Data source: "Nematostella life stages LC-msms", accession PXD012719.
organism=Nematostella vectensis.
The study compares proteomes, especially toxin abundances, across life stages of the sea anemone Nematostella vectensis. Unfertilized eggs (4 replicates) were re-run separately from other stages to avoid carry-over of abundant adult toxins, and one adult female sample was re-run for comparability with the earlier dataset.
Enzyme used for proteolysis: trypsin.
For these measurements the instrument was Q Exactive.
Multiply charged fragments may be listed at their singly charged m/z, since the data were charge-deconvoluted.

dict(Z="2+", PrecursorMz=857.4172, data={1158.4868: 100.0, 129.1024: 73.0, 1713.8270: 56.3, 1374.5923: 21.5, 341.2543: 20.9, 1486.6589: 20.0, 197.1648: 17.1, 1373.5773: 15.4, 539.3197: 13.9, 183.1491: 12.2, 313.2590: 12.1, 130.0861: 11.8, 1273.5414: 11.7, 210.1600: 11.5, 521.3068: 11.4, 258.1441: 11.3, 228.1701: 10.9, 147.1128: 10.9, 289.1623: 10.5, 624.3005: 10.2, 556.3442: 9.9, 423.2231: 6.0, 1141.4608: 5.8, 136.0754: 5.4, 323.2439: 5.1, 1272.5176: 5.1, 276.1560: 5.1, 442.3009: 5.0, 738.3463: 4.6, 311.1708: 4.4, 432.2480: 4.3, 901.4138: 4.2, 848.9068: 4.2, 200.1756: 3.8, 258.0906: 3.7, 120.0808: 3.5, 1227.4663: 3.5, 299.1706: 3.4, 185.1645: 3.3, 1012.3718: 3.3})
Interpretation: KVITNPC[+57.0215]YNSNFEK
Conf.: secure
Chemical formula: C75H116N20O24S; Theoretical neutral mass: 1712.8192 Da; Precursor error: +0.4 ppm; Explained intensity: 84%; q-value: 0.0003; Neutral mass: 1712.820 Da
Peak identities: 120.0808 is F immonium; 129.1024 is y(1)-H2O; 130.0861 is y(1)-NH3; 136.0754 is Y immonium; 147.1128 is y(1); 200.1756 is a(2); 210.1600 is b(2)-H2O; 228.1701 is b(2); 258.0906 is int(PC[+57.0215]); 258.1441 is y(2)-H2O; 276.1560 is y(2); 313.2590 is a(3); 323.2439 is b(3)-H2O; 341.2543 is b(3); 423.2231 is y(3); 442.3009 is b(4); 539.3197 is b(5)-NH3; 556.3442 is b(5); 624.3005 is y(5); 738.3463 is y(6); 848.9068 is parent-NH3(2+); 1141.4608 is y(9)-NH3; 1158.4868 is y(9); 1272.5176 is y(10); 1373.5773 is y(11); 1374.5923 is y(11) M+1; 1486.6589 is y(12); 1713.8270 is parent